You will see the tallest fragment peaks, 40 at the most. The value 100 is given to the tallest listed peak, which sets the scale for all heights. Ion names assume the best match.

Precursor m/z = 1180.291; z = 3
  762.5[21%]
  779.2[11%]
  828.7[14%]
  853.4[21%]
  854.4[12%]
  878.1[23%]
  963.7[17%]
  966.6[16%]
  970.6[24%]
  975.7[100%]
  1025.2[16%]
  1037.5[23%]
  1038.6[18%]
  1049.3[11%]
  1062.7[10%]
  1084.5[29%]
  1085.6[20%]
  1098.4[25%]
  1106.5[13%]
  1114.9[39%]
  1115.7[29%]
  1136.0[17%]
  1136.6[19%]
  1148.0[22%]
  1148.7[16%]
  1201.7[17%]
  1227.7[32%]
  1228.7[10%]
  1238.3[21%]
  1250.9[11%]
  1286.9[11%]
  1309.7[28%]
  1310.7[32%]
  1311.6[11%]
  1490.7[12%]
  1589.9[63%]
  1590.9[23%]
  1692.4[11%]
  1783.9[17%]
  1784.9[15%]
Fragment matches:
  975.7 y15^2
  1589.9 b13
  1590.9 b13 iso1
  762.5 y4
  966.6 y15-18^2
  1025.2 y16^2
  1148.7 b20-18^2
  1490.7 b12
  1062.7 y7
Best candidate: [TMTpro]-MGQLGLGNQTDAVPSPAQIMYN[Deamidated]GQPITK[TMTpro]
Probability correct: 55%
Alternatives: none found
Neutral mass: 3537.851 Da

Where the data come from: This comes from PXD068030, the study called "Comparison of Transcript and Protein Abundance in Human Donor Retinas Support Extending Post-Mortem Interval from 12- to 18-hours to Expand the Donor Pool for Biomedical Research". Sampled organism(s): Homo sapiens. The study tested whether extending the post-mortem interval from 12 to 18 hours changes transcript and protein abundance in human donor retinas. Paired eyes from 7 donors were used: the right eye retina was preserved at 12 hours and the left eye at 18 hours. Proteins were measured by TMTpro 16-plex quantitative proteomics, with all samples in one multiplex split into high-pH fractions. Sample details: material: retina (macular punch inferior to fovea); mixed in multiplex: post-mortem interval 12 h and 18 h, 7 donors; fraction: high pH fraction 29% acetonitrile. Enzymatic digestion was performed using trypsin. Measured on Orbitrap Eclipse (CID). Fragments were measured at unit resolution, so match them within 0.5 m/z.